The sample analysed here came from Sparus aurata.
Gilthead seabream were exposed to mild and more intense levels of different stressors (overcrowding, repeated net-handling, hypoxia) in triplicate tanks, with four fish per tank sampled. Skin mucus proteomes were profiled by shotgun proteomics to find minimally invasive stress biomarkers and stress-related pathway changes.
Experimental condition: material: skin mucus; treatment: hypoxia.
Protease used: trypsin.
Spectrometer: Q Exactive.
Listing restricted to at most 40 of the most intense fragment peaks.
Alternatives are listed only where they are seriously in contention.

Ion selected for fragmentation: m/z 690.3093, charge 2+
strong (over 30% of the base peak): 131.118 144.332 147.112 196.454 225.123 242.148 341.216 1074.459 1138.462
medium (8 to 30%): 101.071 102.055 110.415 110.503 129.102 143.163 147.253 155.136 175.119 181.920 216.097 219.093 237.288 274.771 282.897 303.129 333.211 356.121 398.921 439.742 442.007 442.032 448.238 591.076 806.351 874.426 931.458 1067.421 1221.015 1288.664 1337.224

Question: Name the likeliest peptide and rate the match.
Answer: LQANM(+15.99)DQDDSVK 99%

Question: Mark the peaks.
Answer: 101.07 immonium Q; 129.10 y1-H2O; 147.11 y1; 225.12 b2-NH3; 242.15 b2; 333.21 y3; 448.24 y4; 806.35 y7; 1067.42 y9; 1074.46 y10-CH4SO; 1138.46 y10

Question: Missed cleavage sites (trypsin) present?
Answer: Missed cleavages: none.

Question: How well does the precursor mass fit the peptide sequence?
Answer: That is an error of +0.4 ppm, since the calculated m/z is 690.3090.